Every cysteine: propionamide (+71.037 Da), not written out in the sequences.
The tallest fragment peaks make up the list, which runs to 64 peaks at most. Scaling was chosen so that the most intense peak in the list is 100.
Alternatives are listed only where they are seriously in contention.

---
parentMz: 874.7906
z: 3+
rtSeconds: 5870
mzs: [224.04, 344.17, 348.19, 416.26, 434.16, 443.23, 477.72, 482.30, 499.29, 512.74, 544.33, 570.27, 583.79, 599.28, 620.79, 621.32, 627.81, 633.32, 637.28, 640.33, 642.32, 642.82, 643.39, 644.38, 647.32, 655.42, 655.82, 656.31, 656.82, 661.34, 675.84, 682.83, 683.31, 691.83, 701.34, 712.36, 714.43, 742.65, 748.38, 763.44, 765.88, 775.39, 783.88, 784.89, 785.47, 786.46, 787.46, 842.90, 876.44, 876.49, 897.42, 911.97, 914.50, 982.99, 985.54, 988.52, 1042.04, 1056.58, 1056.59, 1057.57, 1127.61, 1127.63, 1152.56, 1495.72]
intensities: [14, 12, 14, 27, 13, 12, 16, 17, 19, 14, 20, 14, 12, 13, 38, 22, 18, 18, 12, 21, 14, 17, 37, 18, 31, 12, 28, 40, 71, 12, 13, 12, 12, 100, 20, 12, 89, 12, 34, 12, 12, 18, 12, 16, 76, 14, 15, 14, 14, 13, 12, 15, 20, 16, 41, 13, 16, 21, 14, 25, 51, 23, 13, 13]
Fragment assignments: 416.26 = y3 +QLR | 544.33 = y4 +Q | 643.39 = y5 +V | 714.43 = y6 +A | 785.47 = y7 +A | 914.50 = y8 +E | 985.54 = y9 +A | 1056.58 = y10 +A | 1127.61 = y11 +A | 620.79 = b12²⁺ | 656.31 = b13²⁺ +A | 691.83 = b14²⁺ +A | 1495.72 = b15 +I | 748.38 = b15²⁺ | 783.88 = b16²⁺ +A | 647.32 = b13-H2O²⁺ | 682.83 = b14-H2O²⁺ | 683.31 = b14-NH3²⁺ | 775.39 = b16-NH3²⁺ | 1057.57 = y10+i
Rank 1: TSVTQTHLEDAGAAIAAAEAAVQQLR
P(correct): 90%
Modified residues: none
Theoretical neutral mass: 2621.3409 Da
Explained intensity: 50%
Bond coverage: 12 of 25
Protein match: Protein piccolo (PCLO, Q9Y6V0)
Neutral mass: 2621.350 Da

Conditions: Species of origin: Homo sapiens. Sample conditions: material: cerebral cortex; clinical group: chronic traumatic encephalopathy; extract: sarkosyl-insoluble fraction. Digest: trypsin. Data acquired on timsTOF Pro.